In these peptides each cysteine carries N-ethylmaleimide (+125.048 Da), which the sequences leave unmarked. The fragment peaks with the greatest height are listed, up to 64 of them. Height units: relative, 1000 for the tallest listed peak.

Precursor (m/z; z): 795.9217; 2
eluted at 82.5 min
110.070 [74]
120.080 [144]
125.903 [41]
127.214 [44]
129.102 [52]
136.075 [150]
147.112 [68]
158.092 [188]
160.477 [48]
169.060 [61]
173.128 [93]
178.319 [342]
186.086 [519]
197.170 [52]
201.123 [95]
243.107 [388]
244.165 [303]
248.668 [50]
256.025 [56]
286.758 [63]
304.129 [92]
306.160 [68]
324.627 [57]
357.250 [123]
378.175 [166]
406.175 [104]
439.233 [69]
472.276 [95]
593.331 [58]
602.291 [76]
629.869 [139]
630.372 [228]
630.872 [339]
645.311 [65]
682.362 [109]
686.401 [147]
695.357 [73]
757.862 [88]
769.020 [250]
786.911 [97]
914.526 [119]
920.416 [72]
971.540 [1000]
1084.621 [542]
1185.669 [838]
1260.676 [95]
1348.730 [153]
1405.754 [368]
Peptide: NAGYTLGDITLDLPK
Match probability: 0.99
Formula: C71H115N17O24; Calculated mass: 1589.8301 Da; Error: -0.8 ppm; Share of listed intensity explained: 66%; Cleavages seen: 11 of 14; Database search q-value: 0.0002; Measured neutral mass: 1589.829 Da; Order not shown by the fragments: N1-A2, D8-I9, T10-L11
Matched peaks: 129.10 (y(1)-H2O) | 136.08 (imm(Y)) | 147.11 (y(1)) | 158.09 (a(2)) | 169.06 (b(2)-NH3) | 186.09 (b(2)) | 243.11 (b(3)) | 244.17 (y(2)) | 357.25 (y(3)) | 378.18 (a(4)) | 406.18 (b(4)) | 472.28 (y(4)) | 593.33 (y(11)++) | 602.29 (b(6)-H2O) | 686.40 (y(6)) | 786.91 (precursor-H2O++) | 914.53 (y(8)) | 971.54 (y(9)) | 1084.62 (y(10)) | 1185.67 (y(11)) | 1348.73 (y(12)) | 1405.75 (y(13))

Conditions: Species in the dataset: Yarrowia lipolytica and Rhodotorula toruloides. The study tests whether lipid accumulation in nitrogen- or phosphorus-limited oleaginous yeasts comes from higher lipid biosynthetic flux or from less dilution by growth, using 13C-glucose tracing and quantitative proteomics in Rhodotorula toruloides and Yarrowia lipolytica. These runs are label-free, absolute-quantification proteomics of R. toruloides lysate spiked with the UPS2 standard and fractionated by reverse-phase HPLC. Recorded for this sample: strain: IFO0880; material: cells; method: label-free data-dependent acquisition, Orbitrap Fusion Lumos. Proteins were subjected to digestion with trypsin. Ion dissociation was performed by HCD.